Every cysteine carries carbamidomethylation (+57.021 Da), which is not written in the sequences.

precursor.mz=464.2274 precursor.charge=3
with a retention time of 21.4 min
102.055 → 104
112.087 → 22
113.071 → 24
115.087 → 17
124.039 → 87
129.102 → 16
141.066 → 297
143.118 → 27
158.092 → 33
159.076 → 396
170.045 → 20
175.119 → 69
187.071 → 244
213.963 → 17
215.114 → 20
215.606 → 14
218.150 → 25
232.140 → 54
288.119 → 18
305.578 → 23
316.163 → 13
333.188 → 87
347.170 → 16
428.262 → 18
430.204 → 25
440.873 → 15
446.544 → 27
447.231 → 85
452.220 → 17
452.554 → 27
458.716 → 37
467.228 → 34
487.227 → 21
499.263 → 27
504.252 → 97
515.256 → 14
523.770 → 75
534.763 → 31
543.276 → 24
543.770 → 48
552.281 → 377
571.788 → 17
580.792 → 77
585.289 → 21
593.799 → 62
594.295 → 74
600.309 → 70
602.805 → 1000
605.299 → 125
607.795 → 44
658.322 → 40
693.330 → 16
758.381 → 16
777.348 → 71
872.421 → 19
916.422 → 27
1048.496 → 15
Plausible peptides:
* GETGLRGDTGNTGR | 0.99
Explained intensity: 77%
Bond coverage: 11 of 13
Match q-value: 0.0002
Protein match: Collagen alpha-2(I) chain (Col1a2, Q01149)
Measured neutral mass: 1389.660 Da
Peak labels:
* 602.805 = y12(2+)
* 159.076 = a2
* 552.281 = y11(2+)
* 187.071 = b2
* 605.299 = y6
* 102.055 = immonium E
* 504.252 = y5
* 333.188 = y3
* 447.231 = y4
* 523.770 = y10(2+)
* 594.295 = y12-17(2+)
* 777.348 = y8
* 175.119 = y1
* 593.799 = y12-18(2+)
* 232.140 = y2
* 543.770 = y11-17(2+)
* 658.322 = y13-18(2+)
* 458.716 = y9-17(2+)
* 467.228 = y9(2+)
* 158.092 = y1-17
* 916.422 = y9-17
* 430.204 = y4-17
* 543.276 = y11-18(2+)
* 112.087 = immonium R-17
* 487.227 = y5-17
* 215.114 = y2-17
* 288.119 = b3
* 428.262 = internal TGLR
* 215.606 = y4-17(2+)
* 515.256 = y10-17(2+)
* 316.163 = y3-17

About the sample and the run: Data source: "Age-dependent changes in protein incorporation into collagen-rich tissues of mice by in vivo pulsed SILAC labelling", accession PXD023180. The sample analysed here came from Mus musculus. The sample: treatment: pulsed SILAC heavy lysine diet. Digested with trypsin. MS2 fragmentation method: HCD.